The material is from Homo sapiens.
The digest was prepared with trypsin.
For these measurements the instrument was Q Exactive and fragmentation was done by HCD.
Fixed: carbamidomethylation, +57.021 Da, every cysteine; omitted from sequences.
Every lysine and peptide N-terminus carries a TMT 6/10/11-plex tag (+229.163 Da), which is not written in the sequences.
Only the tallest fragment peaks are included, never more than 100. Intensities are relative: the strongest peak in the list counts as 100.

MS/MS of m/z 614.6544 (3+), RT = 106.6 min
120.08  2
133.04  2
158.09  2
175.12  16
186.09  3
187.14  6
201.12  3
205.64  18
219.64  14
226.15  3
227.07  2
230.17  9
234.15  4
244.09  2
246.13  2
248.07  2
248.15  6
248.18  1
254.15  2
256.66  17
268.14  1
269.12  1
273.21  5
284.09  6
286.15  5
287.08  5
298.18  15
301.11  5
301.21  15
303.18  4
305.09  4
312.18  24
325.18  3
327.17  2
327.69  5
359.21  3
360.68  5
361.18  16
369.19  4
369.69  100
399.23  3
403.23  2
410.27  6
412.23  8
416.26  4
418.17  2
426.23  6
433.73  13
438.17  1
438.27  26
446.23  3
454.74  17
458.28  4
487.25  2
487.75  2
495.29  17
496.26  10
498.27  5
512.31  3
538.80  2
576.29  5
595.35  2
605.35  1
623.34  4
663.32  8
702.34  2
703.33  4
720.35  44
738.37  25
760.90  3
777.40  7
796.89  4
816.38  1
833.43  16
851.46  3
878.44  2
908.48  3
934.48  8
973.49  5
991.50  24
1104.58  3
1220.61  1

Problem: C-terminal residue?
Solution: It is arginine (R).

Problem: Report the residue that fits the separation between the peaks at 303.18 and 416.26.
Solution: Measured gap 113.08 versus residue mass 113.08: a match to leucine or isoleucine (L/I).

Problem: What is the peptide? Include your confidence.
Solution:
1. AHGQDLGTLGSCLQR - high, 99%

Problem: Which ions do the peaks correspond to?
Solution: 133.04 (imm. C(cam)) | 158.09 (y1-NH3) | 175.12 (y1) | 186.09 (internal GQ) | 219.64 (b2^2) | 230.17 (whole tag) | 244.09 (internal QD) | 248.07 (internal SC) | 248.15 (b3^2) | 273.21 (a1) | 286.15 (y2-NH3) | 287.08 (internal GSC-H2O) | 301.11 (internal GQD) | 301.21 (b1) | 303.18 (y2) | 305.09 (internal GSC) | 312.18 (b4^2) | 360.68 (b5-H2O^2) | 361.18 (b5-NH3^2) | 369.69 (b5^2) | 399.23 (y3-NH3) | 410.27 (a2) | 416.26 (y3) | 418.17 (internal LGSC) | 426.23 (b6^2) | 438.17 (internal HGQD) | 438.27 (b2) | 446.23 (b7-NH3^2) | 454.74 (b7^2) | 487.25 (y9-H2O^2) | 495.29 (b3) | 576.29 (y4) | 595.35 (a4) | 623.34 (b4) | 663.32 (y5) | 702.34 (y6-H2O) | 703.33 (y6-NH3) | 720.35 (y6) | 738.37 (b5) | 833.43 (y7) | 851.46 (b6) | 908.48 (b7) | 934.48 (y8) | 973.49 (y9-H2O) | 991.50 (y9) | 1104.58 (y10)

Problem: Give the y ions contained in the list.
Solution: y1, y2, y3, y4, y5, y6, y7, y8, y9 and y10.

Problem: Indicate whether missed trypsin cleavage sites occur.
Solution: There are none.